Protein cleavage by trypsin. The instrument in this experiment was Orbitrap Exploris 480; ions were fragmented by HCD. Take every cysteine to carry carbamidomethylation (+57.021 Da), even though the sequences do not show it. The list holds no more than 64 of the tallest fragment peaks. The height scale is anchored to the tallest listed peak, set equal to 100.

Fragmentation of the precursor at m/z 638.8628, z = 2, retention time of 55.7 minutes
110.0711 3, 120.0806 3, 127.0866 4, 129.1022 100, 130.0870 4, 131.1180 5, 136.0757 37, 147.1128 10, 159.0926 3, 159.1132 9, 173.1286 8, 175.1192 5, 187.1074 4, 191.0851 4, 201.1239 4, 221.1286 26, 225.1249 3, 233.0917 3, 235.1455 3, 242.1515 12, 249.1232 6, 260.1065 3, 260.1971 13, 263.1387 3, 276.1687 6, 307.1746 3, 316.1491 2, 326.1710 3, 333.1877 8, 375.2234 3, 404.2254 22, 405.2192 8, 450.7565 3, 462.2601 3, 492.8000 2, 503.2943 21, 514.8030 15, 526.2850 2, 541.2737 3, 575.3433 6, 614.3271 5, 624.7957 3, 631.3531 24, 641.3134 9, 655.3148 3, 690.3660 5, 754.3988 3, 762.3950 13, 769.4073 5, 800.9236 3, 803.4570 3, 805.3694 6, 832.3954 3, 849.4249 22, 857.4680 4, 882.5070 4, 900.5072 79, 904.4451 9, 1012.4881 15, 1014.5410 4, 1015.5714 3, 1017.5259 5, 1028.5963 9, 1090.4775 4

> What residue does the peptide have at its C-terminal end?
Lysine (K)

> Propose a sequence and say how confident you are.
TFKPIDLSDLK, 0.99

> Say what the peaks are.
147.1128 -> y1+; 260.1971 -> y2+; 375.2234 -> y3+; 462.2601 -> y4+; 575.3433 -> y5+; 690.3660 -> y6+; 803.4570 -> y7+; 900.5072 -> y8+; 450.7565 -> y8++; 1028.5963 -> y9+; 514.8030 -> y9++; 249.1232 -> b2+; 1017.5259 -> b9+; 129.1022 -> y1-H2O+; 130.0870 -> y1-NH3+; 221.1286 -> a2+; 316.1491 -> DLS internal; 326.1710 -> PID internal; 526.2850 -> PIDLS internal; 641.3134 -> PIDLSD internal; 120.0806 -> imm(F)
Likely co-fragmented peptide: LQYVEDGVYSMQVASAR (3+), giving 175.1192 -> y1+; 242.1515 -> b2+; 333.1877 -> y3+; 404.2254 -> y4+; 503.2943 -> y5+; 631.3531 -> y6+; 762.3950 -> y7+; 805.3694 -> b7+; 849.4249 -> y8+; 904.4451 -> b8+; 1012.4881 -> y9+